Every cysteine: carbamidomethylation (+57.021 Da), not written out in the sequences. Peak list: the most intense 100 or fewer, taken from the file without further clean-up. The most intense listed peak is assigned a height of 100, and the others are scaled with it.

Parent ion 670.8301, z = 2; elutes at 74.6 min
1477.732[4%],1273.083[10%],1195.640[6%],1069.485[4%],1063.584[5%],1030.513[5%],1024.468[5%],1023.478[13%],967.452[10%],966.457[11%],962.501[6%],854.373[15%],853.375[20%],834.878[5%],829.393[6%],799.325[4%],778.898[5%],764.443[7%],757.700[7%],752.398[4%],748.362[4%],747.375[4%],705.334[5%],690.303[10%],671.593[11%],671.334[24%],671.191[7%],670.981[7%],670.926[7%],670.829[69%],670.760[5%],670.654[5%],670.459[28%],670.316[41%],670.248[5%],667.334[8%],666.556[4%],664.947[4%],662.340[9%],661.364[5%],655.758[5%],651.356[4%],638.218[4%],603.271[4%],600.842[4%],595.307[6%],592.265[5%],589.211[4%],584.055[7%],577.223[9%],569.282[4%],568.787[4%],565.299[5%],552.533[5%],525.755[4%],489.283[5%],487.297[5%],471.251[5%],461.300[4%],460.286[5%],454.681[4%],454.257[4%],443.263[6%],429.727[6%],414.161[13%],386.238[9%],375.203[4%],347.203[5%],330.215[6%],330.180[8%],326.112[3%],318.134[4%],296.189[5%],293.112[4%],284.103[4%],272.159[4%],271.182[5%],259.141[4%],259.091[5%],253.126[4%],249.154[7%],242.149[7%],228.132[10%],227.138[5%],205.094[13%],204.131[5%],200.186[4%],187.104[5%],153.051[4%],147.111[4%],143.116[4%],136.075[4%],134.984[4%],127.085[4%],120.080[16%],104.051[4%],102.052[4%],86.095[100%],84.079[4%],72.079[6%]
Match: FGLGLYLYHEE
Match confidence: confident, 99%
Alternatives: none
Mods: none | Calculated mass: 1339.6449 Da | Precursor mass error: +0.6 ppm | Matched intensity: 40% | Backbone bonds with an ion: 7 of 10 | Observed mass: 1339.646 Da
Peaks accounted for:
- 414.161: y3
- 577.223: y4
- 690.303: y5
- 853.375: y6
- 966.457: y7
- 1023.478: y8
- 568.787: y9++
- 205.094: b2
- 375.203: b4
- 651.356: b6
- 764.443: b7
- 259.091: y2-H2O
- 670.829: prec++
- 228.132: GLG internal
- 86.095: immonium L/I
- 120.080: immonium F
- 136.075: immonium Y
- 854.373: y6 isotope
- 967.452: y7 isotope

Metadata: The sample was prepared from Morus alba. Sample details: material: suspension culture cells; extract: total protein, phenol extraction, tryptic digest. Digestion was done with trypsin. The fragmentation method was CID, and the measurements were made on 6550 iFunnel Q-TOF LC/MS.